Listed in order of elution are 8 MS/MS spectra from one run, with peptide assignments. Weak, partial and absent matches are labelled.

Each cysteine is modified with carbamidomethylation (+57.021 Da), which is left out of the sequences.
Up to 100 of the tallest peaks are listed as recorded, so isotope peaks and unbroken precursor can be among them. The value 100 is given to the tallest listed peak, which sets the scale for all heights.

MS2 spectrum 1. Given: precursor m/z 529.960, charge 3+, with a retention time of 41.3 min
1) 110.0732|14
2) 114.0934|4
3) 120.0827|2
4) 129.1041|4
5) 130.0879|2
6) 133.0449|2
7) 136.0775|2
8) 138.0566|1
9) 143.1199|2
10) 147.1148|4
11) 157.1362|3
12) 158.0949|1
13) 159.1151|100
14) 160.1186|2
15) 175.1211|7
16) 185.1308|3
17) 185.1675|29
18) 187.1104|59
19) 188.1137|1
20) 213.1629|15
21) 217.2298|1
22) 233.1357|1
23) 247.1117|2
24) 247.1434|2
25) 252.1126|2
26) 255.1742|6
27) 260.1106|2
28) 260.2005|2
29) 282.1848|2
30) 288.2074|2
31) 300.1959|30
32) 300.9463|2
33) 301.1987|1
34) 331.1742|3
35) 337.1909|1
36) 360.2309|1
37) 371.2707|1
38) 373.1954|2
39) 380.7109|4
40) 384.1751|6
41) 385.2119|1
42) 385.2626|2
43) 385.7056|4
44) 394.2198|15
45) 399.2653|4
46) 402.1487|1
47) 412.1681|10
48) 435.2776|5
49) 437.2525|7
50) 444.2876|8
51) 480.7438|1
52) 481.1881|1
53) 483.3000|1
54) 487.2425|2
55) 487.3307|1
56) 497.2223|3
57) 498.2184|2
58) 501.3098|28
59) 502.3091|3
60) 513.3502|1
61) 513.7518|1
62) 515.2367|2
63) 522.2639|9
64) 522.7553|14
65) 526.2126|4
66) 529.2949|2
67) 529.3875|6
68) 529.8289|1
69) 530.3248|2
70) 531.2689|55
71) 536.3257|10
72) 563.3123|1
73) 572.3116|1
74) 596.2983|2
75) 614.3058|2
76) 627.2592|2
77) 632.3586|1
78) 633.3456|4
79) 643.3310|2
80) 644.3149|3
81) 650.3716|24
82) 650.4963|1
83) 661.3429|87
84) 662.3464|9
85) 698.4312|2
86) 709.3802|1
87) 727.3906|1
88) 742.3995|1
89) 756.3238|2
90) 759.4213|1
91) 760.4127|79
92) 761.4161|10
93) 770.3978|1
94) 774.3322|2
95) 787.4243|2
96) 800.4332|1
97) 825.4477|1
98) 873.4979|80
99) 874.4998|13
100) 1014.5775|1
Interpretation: LAM(ox)IETLDN(deam)GKPIR [low]
Peak annotations: 157.1362 [a2] | 158.0949 [y1-NH3] | 175.1211 [y1] | 185.1308 [b2] | 288.2074 [y2] | 385.2626 [y3] | 513.3502 [y4] | 563.3123 [y10-H2O++] | 572.3116 [y10++] | 800.4332 [y7] | 1014.5775 [y9]

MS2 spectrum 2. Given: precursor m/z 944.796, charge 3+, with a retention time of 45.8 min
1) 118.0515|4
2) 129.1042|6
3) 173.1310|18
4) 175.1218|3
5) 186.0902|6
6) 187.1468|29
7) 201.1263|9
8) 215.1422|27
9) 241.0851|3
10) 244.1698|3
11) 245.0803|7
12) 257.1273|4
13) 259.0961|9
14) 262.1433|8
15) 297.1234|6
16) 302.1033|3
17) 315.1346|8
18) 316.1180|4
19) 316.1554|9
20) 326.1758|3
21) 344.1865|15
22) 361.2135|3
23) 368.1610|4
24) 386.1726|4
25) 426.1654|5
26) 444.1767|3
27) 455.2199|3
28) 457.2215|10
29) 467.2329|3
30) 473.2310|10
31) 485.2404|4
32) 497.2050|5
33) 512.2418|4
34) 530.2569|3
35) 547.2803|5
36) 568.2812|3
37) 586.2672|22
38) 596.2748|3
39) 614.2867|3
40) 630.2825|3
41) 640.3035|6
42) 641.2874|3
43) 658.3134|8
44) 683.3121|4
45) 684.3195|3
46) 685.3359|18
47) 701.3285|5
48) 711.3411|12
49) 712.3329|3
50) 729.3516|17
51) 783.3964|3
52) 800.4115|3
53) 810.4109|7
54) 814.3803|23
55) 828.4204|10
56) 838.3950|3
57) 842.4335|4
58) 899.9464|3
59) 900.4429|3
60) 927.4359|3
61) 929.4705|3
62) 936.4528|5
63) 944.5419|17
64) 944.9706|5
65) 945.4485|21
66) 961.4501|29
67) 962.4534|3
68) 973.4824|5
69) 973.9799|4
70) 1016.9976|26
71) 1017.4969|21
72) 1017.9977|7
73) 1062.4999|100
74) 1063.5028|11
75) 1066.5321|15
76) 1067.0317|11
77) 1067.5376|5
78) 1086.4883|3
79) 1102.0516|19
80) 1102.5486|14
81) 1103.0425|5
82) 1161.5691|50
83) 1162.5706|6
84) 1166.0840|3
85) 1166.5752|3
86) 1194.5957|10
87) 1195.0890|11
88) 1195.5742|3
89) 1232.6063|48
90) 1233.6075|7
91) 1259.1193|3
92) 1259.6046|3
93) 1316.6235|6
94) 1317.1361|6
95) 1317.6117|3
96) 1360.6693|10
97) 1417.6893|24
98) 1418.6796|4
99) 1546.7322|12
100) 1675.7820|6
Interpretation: SLDEGQAVSFDVEDGQRGPQAAN(deam)VVKD [fairly high]
Molecular formula: C118H186N34O47
Bonds covered: 12 of 26
Protein's organism: Brochothrix thermosphacta
Peak annotations: 173.1310 [a2] | 201.1263 [b2] | 257.1273 [GQA internal] | 262.1433 [y2] | 297.1234 [EGQ-H2O internal] | 302.1033 [DEG internal] | 315.1346 [EGQ internal] | 316.1554 [b3] | 344.1865 [y3-NH3] | 361.2135 [y3] | 386.1726 [EGQA internal] | 457.2215 [DGQR internal] | 630.2825 [b6] | 683.3121 [b7-H2O] | 684.3195 [b7-H2O 13C] | 828.4204 [y8-NH3] | 842.4335 [y16++] | 899.9464 [y17++] | 900.4429 [y17++ 13C] | 973.4824 [y18++] | 973.9799 [y18++ 13C] | 1016.9976 [y19++] | 1017.4969 [y19++ 13C] | 1017.9977 [y19++ 13C2] | 1066.5321 [y20++] | 1067.0317 [y20++ 13C] | 1067.5376 [y20++ 13C2] | 1102.0516 [y21++] | 1102.5486 [y21++ 13C] | 1103.0425 [y21++ 13C2] | 1166.0840 [y22++] | 1194.5957 [y23++] | 1195.0890 [y23++ 13C] | 1259.1193 [y24++] | 1316.6235 [y25++] | 1317.1361 [y25++ 13C]

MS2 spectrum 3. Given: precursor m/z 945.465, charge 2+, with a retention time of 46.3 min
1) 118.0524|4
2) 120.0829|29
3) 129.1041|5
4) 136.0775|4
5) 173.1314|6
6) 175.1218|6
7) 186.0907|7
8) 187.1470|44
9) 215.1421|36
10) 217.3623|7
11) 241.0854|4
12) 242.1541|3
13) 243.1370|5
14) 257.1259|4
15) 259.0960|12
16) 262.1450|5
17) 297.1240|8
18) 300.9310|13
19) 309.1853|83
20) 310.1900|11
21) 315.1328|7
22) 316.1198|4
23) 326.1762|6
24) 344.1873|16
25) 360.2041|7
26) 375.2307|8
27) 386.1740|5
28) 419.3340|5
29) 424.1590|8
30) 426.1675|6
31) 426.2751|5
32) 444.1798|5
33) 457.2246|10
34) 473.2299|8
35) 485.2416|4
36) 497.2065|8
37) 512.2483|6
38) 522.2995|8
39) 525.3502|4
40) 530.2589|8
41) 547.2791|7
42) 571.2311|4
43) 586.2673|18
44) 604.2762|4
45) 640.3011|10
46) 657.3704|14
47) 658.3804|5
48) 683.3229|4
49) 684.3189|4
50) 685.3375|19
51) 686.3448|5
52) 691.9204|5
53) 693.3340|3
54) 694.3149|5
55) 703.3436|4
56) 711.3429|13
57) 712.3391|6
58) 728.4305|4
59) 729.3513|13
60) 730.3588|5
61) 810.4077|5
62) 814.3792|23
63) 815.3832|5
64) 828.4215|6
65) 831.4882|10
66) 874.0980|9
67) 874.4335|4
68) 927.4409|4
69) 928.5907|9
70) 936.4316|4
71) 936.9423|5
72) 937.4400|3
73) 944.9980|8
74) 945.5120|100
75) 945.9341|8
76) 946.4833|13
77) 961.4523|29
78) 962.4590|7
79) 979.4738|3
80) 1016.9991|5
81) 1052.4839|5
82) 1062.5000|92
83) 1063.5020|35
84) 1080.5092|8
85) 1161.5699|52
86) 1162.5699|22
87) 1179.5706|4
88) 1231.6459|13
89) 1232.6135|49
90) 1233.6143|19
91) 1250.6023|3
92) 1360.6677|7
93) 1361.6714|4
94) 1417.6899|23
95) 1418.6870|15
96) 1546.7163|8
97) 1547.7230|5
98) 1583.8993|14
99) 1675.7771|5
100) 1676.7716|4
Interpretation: no peptide assigned

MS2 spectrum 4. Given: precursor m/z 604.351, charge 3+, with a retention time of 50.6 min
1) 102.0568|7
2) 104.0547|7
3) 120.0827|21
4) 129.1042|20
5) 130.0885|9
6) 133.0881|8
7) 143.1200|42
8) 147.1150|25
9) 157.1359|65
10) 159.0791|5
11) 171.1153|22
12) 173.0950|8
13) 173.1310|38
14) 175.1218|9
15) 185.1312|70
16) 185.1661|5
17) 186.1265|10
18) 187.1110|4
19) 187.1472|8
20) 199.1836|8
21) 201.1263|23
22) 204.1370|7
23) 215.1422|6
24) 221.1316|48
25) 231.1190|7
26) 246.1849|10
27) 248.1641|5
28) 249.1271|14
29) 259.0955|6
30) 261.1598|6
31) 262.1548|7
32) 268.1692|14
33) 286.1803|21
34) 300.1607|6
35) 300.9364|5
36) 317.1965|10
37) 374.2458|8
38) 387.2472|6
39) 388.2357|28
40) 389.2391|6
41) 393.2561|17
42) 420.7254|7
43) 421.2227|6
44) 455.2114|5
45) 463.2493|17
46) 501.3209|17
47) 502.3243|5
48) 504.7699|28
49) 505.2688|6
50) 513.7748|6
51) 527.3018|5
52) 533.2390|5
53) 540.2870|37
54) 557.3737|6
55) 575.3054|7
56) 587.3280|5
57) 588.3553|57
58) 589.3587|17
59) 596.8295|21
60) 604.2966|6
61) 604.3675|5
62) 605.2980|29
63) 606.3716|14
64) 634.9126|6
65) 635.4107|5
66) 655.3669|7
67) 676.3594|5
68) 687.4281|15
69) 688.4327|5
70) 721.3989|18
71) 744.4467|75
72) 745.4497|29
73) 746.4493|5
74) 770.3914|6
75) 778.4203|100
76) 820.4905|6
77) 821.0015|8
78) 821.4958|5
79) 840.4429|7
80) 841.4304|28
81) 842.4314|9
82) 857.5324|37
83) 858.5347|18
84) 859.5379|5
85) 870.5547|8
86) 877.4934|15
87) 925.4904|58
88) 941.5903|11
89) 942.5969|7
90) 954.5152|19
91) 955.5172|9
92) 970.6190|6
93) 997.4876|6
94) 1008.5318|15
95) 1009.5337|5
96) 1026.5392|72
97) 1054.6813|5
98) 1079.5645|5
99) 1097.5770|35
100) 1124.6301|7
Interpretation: NKGNLGAN(deam)AILGVSIAAAR [high]
Molecular formula: C77H135N25O25
Bonds covered: 12 of 18
Protein's organism: Brochothrix thermosphacta
Peak annotations: 175.1218 [y1] | 300.1607 [N(deam)AI internal] | 317.1965 [y3] | 388.2357 [y4] | 389.2391 [y4 13C] | 501.3209 [y5] | 502.3243 [y5 13C] | 527.3018 [b5] | 588.3553 [y6] | 589.3587 [y6 13C] | 655.3669 [b7] | 687.4281 [y7] | 688.4327 [y7 13C] | 744.4467 [y8] | 745.4497 [y8 13C] | 746.4493 [y8 13C2] | 770.3914 [b8] | 841.4304 [b9] | 842.4314 [b9 13C] | 857.5324 [y9] | 858.5347 [y9 13C] | 859.5379 [y9 13C2] | 954.5152 [b10] | 955.5172 [b10 13C] | 970.6190 [y10] | 1124.6301 [b12]

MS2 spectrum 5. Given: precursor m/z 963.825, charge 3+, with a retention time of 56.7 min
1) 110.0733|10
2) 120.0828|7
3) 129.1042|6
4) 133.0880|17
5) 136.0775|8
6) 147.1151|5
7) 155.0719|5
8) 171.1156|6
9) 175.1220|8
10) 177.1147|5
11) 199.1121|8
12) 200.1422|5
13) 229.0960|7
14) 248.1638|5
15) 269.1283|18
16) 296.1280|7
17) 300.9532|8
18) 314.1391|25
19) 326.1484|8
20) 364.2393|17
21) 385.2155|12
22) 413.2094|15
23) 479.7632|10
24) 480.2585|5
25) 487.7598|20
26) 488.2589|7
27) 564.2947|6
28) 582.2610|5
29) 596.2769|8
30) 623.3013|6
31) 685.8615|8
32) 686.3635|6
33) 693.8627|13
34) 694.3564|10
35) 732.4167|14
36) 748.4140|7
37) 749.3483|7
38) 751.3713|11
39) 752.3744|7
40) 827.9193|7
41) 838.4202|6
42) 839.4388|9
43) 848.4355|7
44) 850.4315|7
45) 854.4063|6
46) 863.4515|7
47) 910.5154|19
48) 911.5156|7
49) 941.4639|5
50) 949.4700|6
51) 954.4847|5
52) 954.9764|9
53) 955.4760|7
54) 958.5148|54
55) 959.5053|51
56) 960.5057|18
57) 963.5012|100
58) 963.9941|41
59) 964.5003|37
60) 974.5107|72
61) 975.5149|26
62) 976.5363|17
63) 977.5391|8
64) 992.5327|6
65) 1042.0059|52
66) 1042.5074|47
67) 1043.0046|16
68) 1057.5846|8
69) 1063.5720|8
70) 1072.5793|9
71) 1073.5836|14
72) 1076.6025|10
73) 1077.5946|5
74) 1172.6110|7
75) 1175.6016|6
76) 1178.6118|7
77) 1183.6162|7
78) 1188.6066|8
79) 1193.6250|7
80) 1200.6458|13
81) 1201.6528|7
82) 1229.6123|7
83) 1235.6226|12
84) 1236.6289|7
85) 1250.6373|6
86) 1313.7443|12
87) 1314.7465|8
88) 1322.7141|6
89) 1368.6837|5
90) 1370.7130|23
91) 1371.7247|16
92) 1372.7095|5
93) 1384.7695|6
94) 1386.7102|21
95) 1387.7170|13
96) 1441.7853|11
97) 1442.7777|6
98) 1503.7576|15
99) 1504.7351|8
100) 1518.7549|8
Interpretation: LLHPDGVMLSNGPGN(deam)PTDVPEALEM(ox)IR [fairly high]
Molecular formula: C124H201N33O42S2
Bonds covered: 13 of 26
Protein's organism: Brochothrix thermosphacta
Peak annotations: 110.0733 [H immonium] | 175.1220 [y1] | 269.1283 [NGP internal] | 296.1280 [N(deam)PT-H2O internal] | 314.1391 [N(deam)PT internal] | 326.1484 [NGPG internal] | 364.2393 [b3] | 413.2094 [PTDV internal] | 479.7632 [b9-H2O++] | 487.7598 [y8++] | 488.2589 [y8++ 13C] | 564.2947 [y4] | 685.8615 [b14-H2O++] | 686.3635 [b14-H2O++ 13C] | 693.8627 [y12++] | 732.4167 [b7] | 748.4140 [y6] | 751.3713 [y13++] | 863.4515 [b8] | 910.5154 [y8-CH4SO] | 911.5156 [y8-CH4SO 13C] | 949.4700 [b19-H2O++] | 958.5148 [b9-H2O] | 974.5107 [y8] | 975.5149 [y8 13C] | 976.5363 [b9] | 977.5391 [b9 13C] | 1063.5720 [b10] | 1073.5836 [y9] | 1188.6066 [y10] | 1322.7141 [y12-CH4SO] | 1368.6837 [y12-H2O] | 1370.7130 [b14-H2O] | 1371.7247 [b14-H2O 13C] | 1386.7102 [y12] | 1387.7170 [y12 13C] | 1503.7576 [b15]

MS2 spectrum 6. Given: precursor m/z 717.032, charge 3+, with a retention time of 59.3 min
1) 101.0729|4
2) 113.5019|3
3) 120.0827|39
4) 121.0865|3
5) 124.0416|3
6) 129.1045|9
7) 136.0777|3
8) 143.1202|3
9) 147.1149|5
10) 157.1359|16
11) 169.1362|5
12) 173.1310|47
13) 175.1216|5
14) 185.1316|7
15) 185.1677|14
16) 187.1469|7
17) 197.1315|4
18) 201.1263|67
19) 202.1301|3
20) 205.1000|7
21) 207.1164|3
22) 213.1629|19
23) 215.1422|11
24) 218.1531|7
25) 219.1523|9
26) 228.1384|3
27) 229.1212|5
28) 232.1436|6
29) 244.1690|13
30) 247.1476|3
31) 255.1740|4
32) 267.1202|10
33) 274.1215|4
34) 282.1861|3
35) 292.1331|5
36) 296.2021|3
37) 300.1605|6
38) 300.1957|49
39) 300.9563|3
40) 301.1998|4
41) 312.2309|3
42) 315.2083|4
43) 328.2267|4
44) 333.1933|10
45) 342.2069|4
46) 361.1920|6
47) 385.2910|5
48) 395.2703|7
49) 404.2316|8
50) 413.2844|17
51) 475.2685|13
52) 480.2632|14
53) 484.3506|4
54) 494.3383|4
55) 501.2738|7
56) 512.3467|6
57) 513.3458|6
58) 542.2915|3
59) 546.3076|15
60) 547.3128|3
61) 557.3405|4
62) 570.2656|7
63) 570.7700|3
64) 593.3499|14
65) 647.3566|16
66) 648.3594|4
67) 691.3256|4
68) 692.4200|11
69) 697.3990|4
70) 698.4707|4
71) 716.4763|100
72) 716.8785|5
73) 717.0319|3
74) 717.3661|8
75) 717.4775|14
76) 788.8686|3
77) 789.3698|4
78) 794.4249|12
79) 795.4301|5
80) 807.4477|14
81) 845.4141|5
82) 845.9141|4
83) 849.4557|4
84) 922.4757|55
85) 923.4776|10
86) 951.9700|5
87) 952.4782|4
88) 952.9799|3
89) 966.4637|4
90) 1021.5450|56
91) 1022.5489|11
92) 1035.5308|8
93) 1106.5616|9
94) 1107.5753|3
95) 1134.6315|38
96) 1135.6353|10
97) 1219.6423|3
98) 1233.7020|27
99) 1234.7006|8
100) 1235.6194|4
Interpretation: VFNVLGENIDLEAPVPADAK with a calcium ion in place of two protons (+37.947 Da); the site is not settled [low]
Peak annotations: 120.0827 [F immonium] | 121.0865 [F immonium 13C] | 129.1045 [y1-H2O] | 147.1149 [y1] | 201.1263 [y2-NH3] | 202.1301 [y2-NH3 13C] | 218.1531 [y2] | 219.1523 [a2] | 247.1476 [b2] | 333.1933 [a3] | 361.1920 [b3] | 501.2738 [y5] | 697.3990 [y7] | 717.0319 [precursor+++] | 717.3661 [precursor+++ 13C] | 788.8686 [y15++] | 789.3698 [y15++ 13C] | 845.4141 [y16++] | 845.9141 [y16++ 13C] | 951.9700 [y18++] | 952.4782 [y18++ 13C] | 952.9799 [y18++ 13C2]

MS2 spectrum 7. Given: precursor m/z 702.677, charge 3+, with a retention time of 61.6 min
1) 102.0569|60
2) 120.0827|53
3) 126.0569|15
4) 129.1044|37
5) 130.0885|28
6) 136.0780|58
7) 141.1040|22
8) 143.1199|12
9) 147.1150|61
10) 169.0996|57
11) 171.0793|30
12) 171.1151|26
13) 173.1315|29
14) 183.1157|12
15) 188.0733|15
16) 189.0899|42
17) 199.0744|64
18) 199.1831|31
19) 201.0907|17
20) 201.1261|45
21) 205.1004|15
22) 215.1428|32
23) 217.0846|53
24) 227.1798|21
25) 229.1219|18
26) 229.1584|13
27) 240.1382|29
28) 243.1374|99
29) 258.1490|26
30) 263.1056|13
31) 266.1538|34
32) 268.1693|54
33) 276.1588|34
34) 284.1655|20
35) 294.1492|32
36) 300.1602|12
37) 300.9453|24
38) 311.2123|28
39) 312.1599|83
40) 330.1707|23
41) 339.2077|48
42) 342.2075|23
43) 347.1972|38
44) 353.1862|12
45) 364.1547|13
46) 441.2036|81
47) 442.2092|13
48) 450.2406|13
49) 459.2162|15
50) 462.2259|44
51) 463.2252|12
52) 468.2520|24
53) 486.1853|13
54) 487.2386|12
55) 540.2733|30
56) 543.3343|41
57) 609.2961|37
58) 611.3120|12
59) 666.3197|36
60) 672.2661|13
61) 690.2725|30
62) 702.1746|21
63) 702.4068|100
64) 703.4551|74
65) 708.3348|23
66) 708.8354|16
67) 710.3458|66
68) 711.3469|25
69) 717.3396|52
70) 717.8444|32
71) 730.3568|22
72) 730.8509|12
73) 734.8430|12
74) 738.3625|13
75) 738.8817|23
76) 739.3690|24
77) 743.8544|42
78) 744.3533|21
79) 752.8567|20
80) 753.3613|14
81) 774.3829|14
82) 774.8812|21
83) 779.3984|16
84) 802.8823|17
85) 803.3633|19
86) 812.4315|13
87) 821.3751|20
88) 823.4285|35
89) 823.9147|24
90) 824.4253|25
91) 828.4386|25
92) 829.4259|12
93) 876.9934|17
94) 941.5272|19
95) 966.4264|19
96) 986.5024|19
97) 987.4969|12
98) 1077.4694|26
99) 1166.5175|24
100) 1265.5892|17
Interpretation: ESLEVAPAVAEYLTFDAEK, carrying an aluminium ion in place of three protons (+23.958 Da) at an undetermined site [fairly high]
Protein's organism: Brochothrix thermosphacta
Peak annotations: 102.0569 [a1] | 120.0827 [F immonium] | 129.1044 [y1-H2O] | 130.0885 [y1-NH3] | 136.0780 [Y immonium] | 147.1150 [y1] | 189.0899 [a2] | 199.0744 [b2-H2O] | 217.0846 [b2] | 240.1382 [APA internal] | 258.1490 [y2-H2O] | 268.1693 [VAP internal] | 276.1588 [y2] | 300.1602 [VAE internal] | 312.1599 [b3-H2O] | 330.1707 [b3] | 339.2077 [VAPA internal] | 347.1972 [y3] | 364.1547 [AEY internal] | 462.2259 [y4] | 463.2252 [VAEY internal] | 468.2520 [PAVAE internal] | 609.2961 [y5] | 710.3458 [y6] | 711.3469 [y6 13C] | 803.3633 [b8-H2O] | 812.4315 [y15++] | 821.3751 [b8] | 823.4285 [y7] | 824.4253 [y7 13C] | 986.5024 [y8] | 987.4969 [y8 13C] | 1265.5892 [b12-H2O]

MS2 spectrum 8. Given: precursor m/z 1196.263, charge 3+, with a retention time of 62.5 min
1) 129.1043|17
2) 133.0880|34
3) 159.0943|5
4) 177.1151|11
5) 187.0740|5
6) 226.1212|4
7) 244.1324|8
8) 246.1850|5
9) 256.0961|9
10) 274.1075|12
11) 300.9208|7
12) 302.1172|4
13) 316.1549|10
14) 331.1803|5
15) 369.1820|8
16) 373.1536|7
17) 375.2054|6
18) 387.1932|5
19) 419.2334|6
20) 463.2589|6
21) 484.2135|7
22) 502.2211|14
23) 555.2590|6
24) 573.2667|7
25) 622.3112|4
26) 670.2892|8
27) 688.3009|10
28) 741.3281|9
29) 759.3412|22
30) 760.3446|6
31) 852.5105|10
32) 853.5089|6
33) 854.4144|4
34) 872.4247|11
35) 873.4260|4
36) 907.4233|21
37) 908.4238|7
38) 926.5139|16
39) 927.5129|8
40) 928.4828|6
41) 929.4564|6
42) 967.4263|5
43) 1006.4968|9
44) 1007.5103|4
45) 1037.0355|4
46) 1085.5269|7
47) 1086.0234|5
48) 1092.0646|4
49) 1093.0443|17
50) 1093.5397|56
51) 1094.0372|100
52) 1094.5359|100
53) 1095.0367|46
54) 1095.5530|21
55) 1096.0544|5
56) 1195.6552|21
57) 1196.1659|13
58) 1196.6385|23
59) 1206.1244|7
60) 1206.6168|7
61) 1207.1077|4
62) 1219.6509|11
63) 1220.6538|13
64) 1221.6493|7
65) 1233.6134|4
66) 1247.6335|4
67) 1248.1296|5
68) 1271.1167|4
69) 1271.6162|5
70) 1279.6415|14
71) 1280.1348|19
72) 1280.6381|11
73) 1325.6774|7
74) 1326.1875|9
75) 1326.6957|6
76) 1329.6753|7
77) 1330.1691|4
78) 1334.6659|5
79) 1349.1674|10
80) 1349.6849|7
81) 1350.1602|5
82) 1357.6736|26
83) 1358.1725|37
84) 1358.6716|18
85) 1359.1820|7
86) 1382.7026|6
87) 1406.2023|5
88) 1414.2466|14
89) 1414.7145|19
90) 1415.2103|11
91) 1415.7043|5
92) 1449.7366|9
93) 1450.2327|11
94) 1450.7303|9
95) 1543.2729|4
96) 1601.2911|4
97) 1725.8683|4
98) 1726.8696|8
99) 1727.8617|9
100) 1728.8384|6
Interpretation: DASLDWALGVM(ox)NNGNTVINHLTNLVGNNSSSDVK isolated at M+1 [fairly high]
Molecular formula: C150H241N45O55S
Bonds covered: 17 of 33
Protein's organism: Brochothrix thermosphacta
Peak annotations: 129.1043 [y1-H2O] | 159.0943 [W immonium] | 187.0740 [b2] | 246.1850 [y2] | 256.0961 [b3-H2O] | 274.1075 [b3] | 316.1549 [SLD internal] | 369.1820 [b4-H2O] | 373.1536 [DWA internal] | 387.1932 [b4] | 484.2135 [b5-H2O] | 502.2211 [b5] | 622.3112 [y6] | 670.2892 [b6-H2O] | 688.3009 [b6] | 741.3281 [b7-H2O] | 759.3412 [b7] | 760.3446 [b7 13C] | 854.4144 [b8-H2O] | 872.4247 [b8] | 873.4260 [b8 13C] | 907.4233 [y9] | 908.4238 [y9 13C] | 929.4564 [b9] | 1006.4968 [y10] | 1092.0646 [y21++] | 1206.1244 [y23++] | 1206.6168 [y23++ 13C] | 1233.6134 [y12] | 1247.6335 [y24-CH4SO++] | 1248.1296 [y24-CH4SO++ 13C] | 1271.1167 [y24-NH3++] | 1271.6162 [y24-NH3++ 13C] | 1279.6415 [y24++] | 1280.1348 [y24++ 13C] | 1280.6381 [y24++ 13C2] | 1325.6774 [y26-CH4SO++] | 1326.1875 [y26-CH4SO++ 13C] | 1326.6957 [y26-CH4SO++ 13C2] | 1334.6659 [y13] | 1349.1674 [y26-NH3++] | 1357.6736 [y26++] | 1358.1725 [y26++ 13C] | 1358.6716 [y26++ 13C2] | 1359.1820 [y26++ 13C3] | 1449.7366 [y28++] | 1450.2327 [y28++ 13C] | 1450.7303 [y28++ 13C2] | 1726.8696 [y33-H2O++]

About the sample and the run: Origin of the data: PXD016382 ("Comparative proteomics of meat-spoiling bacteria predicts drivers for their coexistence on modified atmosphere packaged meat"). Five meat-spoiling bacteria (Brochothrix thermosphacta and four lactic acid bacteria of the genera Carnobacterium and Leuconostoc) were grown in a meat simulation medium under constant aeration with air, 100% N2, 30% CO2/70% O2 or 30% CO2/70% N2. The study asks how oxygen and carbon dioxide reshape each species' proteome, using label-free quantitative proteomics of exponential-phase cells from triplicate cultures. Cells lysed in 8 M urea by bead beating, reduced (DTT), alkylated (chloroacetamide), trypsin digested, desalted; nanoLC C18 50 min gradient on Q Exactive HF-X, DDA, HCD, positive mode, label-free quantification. Conditions of this sample: material: bacterial cells; medium: meat simulation medium; time: exponential growth phase. The digestion used trypsin. Acquired on Q Exactive HF-X with HCD.